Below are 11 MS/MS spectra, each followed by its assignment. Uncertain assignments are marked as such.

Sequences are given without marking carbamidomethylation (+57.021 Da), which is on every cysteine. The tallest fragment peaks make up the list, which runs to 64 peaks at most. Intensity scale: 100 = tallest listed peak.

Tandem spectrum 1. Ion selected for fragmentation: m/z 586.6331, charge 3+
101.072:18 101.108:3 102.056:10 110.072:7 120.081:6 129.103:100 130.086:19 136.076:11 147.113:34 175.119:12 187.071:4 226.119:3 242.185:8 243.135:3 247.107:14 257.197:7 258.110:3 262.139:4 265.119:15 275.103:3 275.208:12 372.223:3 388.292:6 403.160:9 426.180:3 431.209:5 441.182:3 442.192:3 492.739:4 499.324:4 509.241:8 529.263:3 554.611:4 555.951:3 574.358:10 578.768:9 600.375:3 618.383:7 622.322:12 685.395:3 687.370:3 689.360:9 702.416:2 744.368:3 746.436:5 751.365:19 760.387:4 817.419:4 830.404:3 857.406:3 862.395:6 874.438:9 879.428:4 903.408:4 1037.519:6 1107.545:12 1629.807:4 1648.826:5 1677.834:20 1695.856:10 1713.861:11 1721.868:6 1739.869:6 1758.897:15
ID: none found

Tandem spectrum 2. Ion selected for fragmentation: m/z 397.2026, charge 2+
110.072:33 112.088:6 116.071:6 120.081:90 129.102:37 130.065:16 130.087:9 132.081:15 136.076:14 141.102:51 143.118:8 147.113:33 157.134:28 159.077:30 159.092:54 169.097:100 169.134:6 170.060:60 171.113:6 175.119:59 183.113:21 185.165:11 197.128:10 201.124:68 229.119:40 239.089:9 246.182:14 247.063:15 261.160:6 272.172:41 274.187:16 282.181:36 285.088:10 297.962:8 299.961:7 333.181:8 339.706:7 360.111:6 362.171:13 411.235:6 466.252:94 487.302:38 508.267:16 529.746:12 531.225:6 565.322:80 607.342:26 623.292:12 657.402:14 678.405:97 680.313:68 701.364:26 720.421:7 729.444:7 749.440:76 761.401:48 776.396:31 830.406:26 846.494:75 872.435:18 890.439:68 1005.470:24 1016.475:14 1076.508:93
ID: no peptide assigned

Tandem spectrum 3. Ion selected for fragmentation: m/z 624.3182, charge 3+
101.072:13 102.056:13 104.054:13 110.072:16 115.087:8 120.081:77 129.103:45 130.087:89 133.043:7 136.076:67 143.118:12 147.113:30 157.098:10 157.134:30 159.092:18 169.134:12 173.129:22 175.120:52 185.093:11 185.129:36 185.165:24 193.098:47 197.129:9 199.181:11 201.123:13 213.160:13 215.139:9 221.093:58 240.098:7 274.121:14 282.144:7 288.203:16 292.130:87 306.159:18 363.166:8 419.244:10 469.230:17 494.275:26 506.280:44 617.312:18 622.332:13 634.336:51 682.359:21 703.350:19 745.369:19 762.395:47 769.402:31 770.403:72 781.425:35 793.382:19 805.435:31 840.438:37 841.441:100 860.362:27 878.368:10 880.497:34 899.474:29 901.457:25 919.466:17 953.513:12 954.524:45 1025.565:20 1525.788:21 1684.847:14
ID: MKETPM[+15.9949]GSIVVSWYVK
Probability: 0.70
Also possible: M[+15.9949]KETPMGSIVVSWYVK, probability 0.15; other, probability 0.15
Matched peaks for the first candidate:
101.072 13 none
102.056 13 imm. E
104.054 13 imm. M
110.072 16 none
115.087 8 none
120.081 77 none
129.103 45 y1-H2O
130.087 89 y1-NH3
133.043 7 none
136.076 67 imm. Y
143.118 12 none
147.113 30 y1
157.098 10 none
157.134 30 none
159.092 18 imm. W
169.134 12 none
173.129 22 none
175.120 52 none
185.093 11 none
185.129 36 none
185.165 24 none
193.098 47 none
197.129 9 none
199.181 11 none
201.123 13 none
213.160 13 none
215.139 9 none
221.093 58 none
240.098 7 none
274.121 14 none
282.144 7 none
288.203 16 none
292.130 87 none
306.159 18 none
363.166 8 none
419.244 10 none
469.230 17 none
494.275 26 none
506.280 44 none
617.312 18 none
622.332 13 none
634.336 51 none
682.359 21 y5
703.350 19 none
745.369 19 none
762.395 47 none
769.402 31 none
770.403 72 none
781.425 35 y6
793.382 19 none
805.435 31 none
840.438 37 none
841.441 100 none
860.362 27 b8-H2O
878.368 10 b8
880.497 34 y7
899.474 29 none
901.457 25 none
919.466 17 none
953.513 12 none
954.524 45 none
1025.565 20 none
1525.788 21 none
1684.847 14 none

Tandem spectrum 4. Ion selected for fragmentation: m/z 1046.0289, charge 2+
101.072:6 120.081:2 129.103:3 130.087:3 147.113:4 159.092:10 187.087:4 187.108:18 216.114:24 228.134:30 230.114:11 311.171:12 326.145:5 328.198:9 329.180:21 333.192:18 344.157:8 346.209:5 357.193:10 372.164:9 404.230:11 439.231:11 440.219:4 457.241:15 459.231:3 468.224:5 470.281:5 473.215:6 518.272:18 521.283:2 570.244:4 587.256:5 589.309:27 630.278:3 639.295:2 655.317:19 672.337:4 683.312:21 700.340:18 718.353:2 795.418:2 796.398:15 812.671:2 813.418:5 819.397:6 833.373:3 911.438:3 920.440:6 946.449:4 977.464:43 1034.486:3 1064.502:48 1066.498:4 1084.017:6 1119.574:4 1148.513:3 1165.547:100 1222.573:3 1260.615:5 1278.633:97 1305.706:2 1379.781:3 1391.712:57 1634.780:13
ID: no confident match

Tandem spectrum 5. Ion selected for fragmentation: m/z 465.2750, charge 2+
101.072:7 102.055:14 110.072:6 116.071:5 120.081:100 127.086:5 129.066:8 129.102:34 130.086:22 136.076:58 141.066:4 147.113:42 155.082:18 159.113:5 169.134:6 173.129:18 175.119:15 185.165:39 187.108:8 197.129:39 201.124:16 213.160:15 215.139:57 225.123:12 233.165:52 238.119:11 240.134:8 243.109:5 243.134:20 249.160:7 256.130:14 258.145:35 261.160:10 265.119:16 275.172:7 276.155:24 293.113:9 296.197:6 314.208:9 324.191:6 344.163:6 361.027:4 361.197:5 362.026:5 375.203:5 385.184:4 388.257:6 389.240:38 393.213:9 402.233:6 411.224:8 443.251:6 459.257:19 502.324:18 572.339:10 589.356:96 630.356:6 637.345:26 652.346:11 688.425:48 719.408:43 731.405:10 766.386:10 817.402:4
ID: unassigned

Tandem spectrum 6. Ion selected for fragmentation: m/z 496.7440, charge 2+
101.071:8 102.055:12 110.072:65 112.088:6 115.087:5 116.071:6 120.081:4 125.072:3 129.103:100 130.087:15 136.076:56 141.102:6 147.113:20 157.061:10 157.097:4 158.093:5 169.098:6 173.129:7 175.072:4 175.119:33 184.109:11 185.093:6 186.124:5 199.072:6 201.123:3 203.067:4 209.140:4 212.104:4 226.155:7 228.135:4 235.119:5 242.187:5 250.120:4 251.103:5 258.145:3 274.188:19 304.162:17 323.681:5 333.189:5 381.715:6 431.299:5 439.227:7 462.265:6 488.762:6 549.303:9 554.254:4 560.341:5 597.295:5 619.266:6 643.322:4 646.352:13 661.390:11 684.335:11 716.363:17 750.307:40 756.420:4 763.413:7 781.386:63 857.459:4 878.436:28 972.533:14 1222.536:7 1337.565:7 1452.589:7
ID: NPPSTYSAR
Probability: 0.90
Also possible: n/a
Error: +1.1 ppm | Cleavages seen: 6 of 8 | Residues the ladder does not order: T5-Y6, S7-A8
Matched peaks:
101.071 8 none
102.055 12 none
110.072 65 none
112.088 6 imm. R-NH3
115.087 5 none
116.071 6 none
120.081 4 none
125.072 3 none
129.103 100 none
130.087 15 none
136.076 56 imm. Y
141.102 6 none
147.113 20 none
157.061 10 none
157.097 4 none
158.093 5 y1-NH3
169.098 6 none
173.129 7 none
175.072 4 none
175.119 33 y1
184.109 11 a2
185.093 6 none
186.124 5 none
199.072 6 none
201.123 3 none
203.067 4 none
209.140 4 none
212.104 4 b2
226.155 7 none
228.135 4 none
235.119 5 none
242.187 5 none
250.120 4 none
251.103 5 none
258.145 3 none
274.188 19 none
304.162 17 none
323.681 5 none
333.189 5 y3
381.715 6 none
431.299 5 none
439.227 7 none
462.265 6 none
488.762 6 none
549.303 9 none
554.254 4 none
560.341 5 none
597.295 5 y5
619.266 6 none
643.322 4 none
646.352 13 none
661.390 11 none
684.335 11 y6
716.363 17 none
750.307 40 none
756.420 4 none
763.413 7 none
781.386 63 y7
857.459 4 none
878.436 28 y8
972.533 14 none
1222.536 7 none
1337.565 7 none
1452.589 7 none

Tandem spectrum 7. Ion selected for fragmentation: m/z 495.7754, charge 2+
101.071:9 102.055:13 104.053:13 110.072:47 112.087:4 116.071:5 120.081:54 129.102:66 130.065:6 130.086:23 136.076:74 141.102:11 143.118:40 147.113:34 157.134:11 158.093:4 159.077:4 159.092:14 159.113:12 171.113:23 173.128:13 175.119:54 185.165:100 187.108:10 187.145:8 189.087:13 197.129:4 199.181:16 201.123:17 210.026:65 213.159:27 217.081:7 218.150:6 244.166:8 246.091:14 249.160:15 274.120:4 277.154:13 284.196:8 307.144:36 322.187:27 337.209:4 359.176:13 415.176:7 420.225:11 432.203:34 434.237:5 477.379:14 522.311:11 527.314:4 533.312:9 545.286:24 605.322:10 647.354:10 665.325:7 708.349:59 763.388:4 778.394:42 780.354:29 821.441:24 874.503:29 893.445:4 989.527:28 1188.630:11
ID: LVMNLICK
Probability: 0.95
Also possible: n/a
Error: -4.0 ppm | Cleavages seen: 6 of 7 | Residues the ladder does not order: L1-V2
Matched peaks:
101.071 9 none
102.055 13 none
104.053 13 imm. M
110.072 47 none
112.087 4 none
116.071 5 none
120.081 54 none
129.102 66 y1-H2O
130.065 6 none
130.086 23 y1-NH3
136.076 74 none
141.102 11 none
143.118 40 none
147.113 34 y1
157.134 11 none
158.093 4 none
159.077 4 none
159.092 14 none
159.113 12 none
171.113 23 none
173.128 13 none
175.119 54 none
185.165 100 a2
187.108 10 none
187.145 8 none
189.087 13 none
197.129 4 none
199.181 16 none
201.123 17 none
210.026 65 none
213.159 27 b2
217.081 7 none
218.150 6 none
244.166 8 none
246.091 14 none
249.160 15 none
274.120 4 none
277.154 13 none
284.196 8 none
307.144 36 y2
322.187 27 none
337.209 4 none
359.176 13 int(MNL)
415.176 7 none
420.225 11 y3
432.203 34 none
434.237 5 none
477.379 14 none
522.311 11 none
527.314 4 none
533.312 9 y4
545.286 24 none
605.322 10 none
647.354 10 y5
665.325 7 none
708.349 59 none
763.388 4 none
778.394 42 y6
780.354 29 none
821.441 24 none
874.503 29 none
893.445 4 none
989.527 28 none
1188.630 11 none

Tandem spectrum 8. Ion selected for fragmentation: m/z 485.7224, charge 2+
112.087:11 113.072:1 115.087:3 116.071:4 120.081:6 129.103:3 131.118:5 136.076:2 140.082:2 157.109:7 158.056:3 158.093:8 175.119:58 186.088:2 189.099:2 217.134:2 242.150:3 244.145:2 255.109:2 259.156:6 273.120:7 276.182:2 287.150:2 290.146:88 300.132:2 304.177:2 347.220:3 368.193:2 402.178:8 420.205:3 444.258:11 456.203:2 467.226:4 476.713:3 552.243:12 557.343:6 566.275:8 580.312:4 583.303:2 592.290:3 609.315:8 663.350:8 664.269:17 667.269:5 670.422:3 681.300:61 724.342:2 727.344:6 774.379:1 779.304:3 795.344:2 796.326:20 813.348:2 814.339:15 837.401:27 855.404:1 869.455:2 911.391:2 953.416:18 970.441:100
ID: RVYM[+15.9949]DDR
Probability: 0.65
Also possible: other, probability 0.35
Matched peaks:
112.087 11 imm. R-NH3
113.072 1 none
115.087 3 none
116.071 4 none
120.081 6 none
129.103 3 none
131.118 5 none
136.076 2 imm. Y
140.082 2 none
157.109 7 y1-H2O
158.056 3 none
158.093 8 y1-NH3
175.119 58 y1
186.088 2 none
189.099 2 none
217.134 2 none
242.150 3 none
244.145 2 none
255.109 2 none
259.156 6 none
273.120 7 y2-NH3
276.182 2 none
287.150 2 none
290.146 88 y2
300.132 2 none
304.177 2 none
347.220 3 none
368.193 2 none
402.178 8 none
420.205 3 none
444.258 11 none
456.203 2 none
467.226 4 none
476.713 3 precursor-H2O²⁺
552.243 12 none
557.343 6 none
566.275 8 b4
580.312 4 none
583.303 2 none
592.290 3 none
609.315 8 none
663.350 8 none
664.269 17 b5-NH3
667.269 5 none
670.422 3 none
681.300 61 b5
724.342 2 none
727.344 6 none
774.379 1 none
779.304 3 b6-NH3
795.344 2 none
796.326 20 b6
813.348 2 none
814.339 15 y6
837.401 27 none
855.404 1 none
869.455 2 none
911.391 2 none
953.416 18 none
970.441 100 precursor

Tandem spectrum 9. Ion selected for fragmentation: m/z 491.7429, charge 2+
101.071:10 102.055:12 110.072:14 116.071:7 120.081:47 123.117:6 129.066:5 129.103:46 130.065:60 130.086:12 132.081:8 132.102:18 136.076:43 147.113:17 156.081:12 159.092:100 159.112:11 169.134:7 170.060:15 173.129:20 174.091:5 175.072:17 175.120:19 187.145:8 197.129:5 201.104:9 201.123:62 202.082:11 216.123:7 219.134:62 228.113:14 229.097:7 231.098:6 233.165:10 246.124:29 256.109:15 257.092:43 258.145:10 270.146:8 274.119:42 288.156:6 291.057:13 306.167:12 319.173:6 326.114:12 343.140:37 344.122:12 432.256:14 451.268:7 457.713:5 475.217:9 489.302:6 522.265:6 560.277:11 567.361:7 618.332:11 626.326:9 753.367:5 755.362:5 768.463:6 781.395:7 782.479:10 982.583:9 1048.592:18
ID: SNYWLSGR
Probability: 0.65
Also possible: other, probability 0.35
Matched peaks:
101.071 10 none
102.055 12 none
110.072 14 none
116.071 7 none
120.081 47 none
123.117 6 none
129.066 5 none
129.103 46 none
130.065 60 none
130.086 12 none
132.081 8 none
132.102 18 none
136.076 43 imm. Y
147.113 17 none
156.081 12 none
159.092 100 imm. W
159.112 11 none
169.134 7 none
170.060 15 none
173.129 20 none
174.091 5 none
175.072 17 none
175.120 19 y1
187.145 8 none
197.129 5 none
201.104 9 none
201.123 62 none
202.082 11 b2
216.123 7 none
219.134 62 none
228.113 14 none
229.097 7 none
231.098 6 none
233.165 10 none
246.124 29 none
256.109 15 none
257.092 43 none
258.145 10 none
270.146 8 none
274.119 42 none
288.156 6 none
291.057 13 none
306.167 12 none
319.173 6 y3
326.114 12 none
343.140 37 none
344.122 12 none
432.256 14 y4
451.268 7 none
457.713 5 none
475.217 9 none
489.302 6 none
522.265 6 none
560.277 11 none
567.361 7 none
618.332 11 y5
626.326 9 none
753.367 5 none
755.362 5 none
768.463 6 none
781.395 7 y6
782.479 10 none
982.583 9 none
1048.592 18 none

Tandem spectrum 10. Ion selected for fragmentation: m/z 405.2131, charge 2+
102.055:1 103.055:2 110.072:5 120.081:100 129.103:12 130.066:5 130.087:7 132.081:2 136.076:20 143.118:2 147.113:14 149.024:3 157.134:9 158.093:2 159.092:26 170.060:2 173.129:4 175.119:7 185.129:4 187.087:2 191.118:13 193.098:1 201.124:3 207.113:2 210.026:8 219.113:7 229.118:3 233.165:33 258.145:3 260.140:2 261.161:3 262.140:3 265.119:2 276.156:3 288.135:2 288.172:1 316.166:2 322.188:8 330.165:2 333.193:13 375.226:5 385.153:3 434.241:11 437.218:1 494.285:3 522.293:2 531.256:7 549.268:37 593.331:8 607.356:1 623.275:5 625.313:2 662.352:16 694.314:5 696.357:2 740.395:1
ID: no reliable match

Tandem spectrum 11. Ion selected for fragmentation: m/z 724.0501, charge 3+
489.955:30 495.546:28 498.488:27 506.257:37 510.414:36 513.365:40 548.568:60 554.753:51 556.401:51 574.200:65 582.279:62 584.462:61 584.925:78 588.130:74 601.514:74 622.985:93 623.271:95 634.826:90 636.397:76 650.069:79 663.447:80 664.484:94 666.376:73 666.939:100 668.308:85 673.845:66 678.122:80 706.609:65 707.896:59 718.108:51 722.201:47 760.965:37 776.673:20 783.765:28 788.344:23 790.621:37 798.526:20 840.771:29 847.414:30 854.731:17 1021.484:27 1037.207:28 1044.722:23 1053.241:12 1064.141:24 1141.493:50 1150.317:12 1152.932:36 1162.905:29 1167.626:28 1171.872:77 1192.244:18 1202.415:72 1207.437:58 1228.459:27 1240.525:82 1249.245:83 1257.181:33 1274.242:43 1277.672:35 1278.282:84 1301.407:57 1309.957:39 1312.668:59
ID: LHTRKTSEGIISTGSPEQTK
Probability: 0.45
Also possible: FLPGCLDAIREWFRVYK, probability 0.15; other, probability 0.40
Matched peaks for the first candidate:
489.955 30 none
495.546 28 none
498.488 27 none
506.257 37 none
510.414 36 none
513.365 40 none
548.568 60 none
554.753 51 none
556.401 51 none
574.200 65 none
582.279 62 none
584.462 61 none
584.925 78 none
588.130 74 none
601.514 74 none
622.985 93 none
623.271 95 none
634.826 90 none
636.397 76 b5
650.069 79 none
663.447 80 none
664.484 94 none
666.376 73 none
666.939 100 none
668.308 85 none
673.845 66 y13²⁺
678.122 80 none
706.609 65 none
707.896 59 none
718.108 51 none
722.201 47 none
760.965 37 none
776.673 20 none
783.765 28 none
788.344 23 none
790.621 37 none
798.526 20 none
840.771 29 none
847.414 30 y8
854.731 17 none
1021.484 27 none
1037.207 28 none
1044.722 23 none
1053.241 12 none
1064.141 24 none
1141.493 50 none
1150.317 12 none
1152.932 36 none
1162.905 29 none
1167.626 28 none
1171.872 77 none
1192.244 18 none
1202.415 72 none
1207.437 58 none
1228.459 27 none
1240.525 82 none
1249.245 83 none
1257.181 33 none
1274.242 43 none
1277.672 35 none
1278.282 84 none
1301.407 57 none
1309.957 39 none
1312.668 59 none

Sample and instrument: Species of origin: Trypanosoma brucei. Peptides were generated by digestion with trypsin. Note that the instrument was Q Exactive. Fragments with a clear isotope pattern were recalculated as singly charged ions.